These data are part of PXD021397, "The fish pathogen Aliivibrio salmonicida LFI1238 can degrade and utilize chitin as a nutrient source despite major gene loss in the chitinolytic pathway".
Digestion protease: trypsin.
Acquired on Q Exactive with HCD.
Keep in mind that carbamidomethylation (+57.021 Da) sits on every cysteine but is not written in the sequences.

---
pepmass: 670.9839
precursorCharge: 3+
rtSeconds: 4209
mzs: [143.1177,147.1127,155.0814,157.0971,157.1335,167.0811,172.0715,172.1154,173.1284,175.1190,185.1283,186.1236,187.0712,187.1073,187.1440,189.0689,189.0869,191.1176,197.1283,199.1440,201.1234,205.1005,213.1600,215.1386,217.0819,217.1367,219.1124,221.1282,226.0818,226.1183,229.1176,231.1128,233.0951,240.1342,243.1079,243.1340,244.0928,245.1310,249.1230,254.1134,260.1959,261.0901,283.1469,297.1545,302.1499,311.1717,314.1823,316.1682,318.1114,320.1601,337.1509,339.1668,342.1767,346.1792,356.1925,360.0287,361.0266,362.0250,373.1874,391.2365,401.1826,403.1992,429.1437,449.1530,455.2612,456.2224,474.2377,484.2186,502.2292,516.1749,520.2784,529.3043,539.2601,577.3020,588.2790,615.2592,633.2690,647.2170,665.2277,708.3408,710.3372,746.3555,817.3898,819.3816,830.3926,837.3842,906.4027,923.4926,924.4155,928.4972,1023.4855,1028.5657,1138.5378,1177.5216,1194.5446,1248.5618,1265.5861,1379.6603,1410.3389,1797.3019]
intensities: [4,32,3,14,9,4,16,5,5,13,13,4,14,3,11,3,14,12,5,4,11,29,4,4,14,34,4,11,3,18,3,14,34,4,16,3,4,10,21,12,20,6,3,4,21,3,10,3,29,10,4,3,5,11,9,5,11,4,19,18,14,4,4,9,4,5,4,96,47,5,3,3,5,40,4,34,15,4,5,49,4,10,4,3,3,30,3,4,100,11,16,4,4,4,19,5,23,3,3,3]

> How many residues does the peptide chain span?
Its length is 19 residues.

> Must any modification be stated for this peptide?
Yes. To be listed: cyclisation to pyroglutamate on the N-terminus.

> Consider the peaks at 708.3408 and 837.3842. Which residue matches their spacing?
They sit 129.0434 apart, and that matches glutamate (E) (residue mass 129.0426).

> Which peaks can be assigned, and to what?
147.1127 [y1 +K]; 260.1959 [y2 +I]; 391.2365 [y3 +M]; 520.2784 [y4 +E]; 577.3020 [y5 +G]; 708.3408 [y6 +M]; 837.3842 [y7 +E]; 924.4155 [y8 +S]; 1023.4855 [y9 +V]; 1194.5446 [y11 +GN]; 1265.5861 [y12 +A]; 254.1134 [b3 +(pyro)-QAA]; 401.1826 [b4 +F]; 502.2292 [b5 +T]; 633.2690 [b6 +M]; 746.3555 [b7 +I]; 817.3898 [b8 +A]; 906.4027 [y8-H2O]; 1177.5216 [y11-NH3]; 1248.5618 [y12-NH3]; 484.2186 [b5-H2O]; 615.2592 [b6-H2O]; 155.0814 [a2]; 226.1183 [a3]; 373.1874 [a4]; 474.2377 [a5]; 157.1335 [IA-CO internal]; 172.0715 [GN internal]; 185.1283 [IA internal]; 187.0712 [GE internal]; 187.1073 [VS internal]; 189.0689 [MG internal]; 189.0869 [SE-CO internal]; 191.1176 [AF-CO internal]; 205.1005 [TM-CO internal]; 217.0819 [SE internal]; 217.1367 [MI-CO internal]; 219.1124 [AF internal]; 221.1282 [FT-CO internal]; 231.1128 [FT-H2O internal]; 233.0951 [TM internal]; 243.1079 [AGN internal]; 245.1310 [MI internal]; 249.1230 [FT internal]; 261.0901 [EM internal]; 302.1499 [AFT-H2O internal]; 316.1682 [MIA internal]; 318.1114 [EMG internal]; 320.1601 [AFT internal]; 342.1767 [AGNV internal]; 346.1792 [TMI internal]; 356.1925 [IAGN internal]; 449.1530 [MGEM internal]

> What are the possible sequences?
(pyro)-QAAFTMIAGNVSEMGEMIK, 0.99

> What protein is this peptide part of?
Cytochrome c (VSAL_II0462, B6ER86), residues 39 to 57.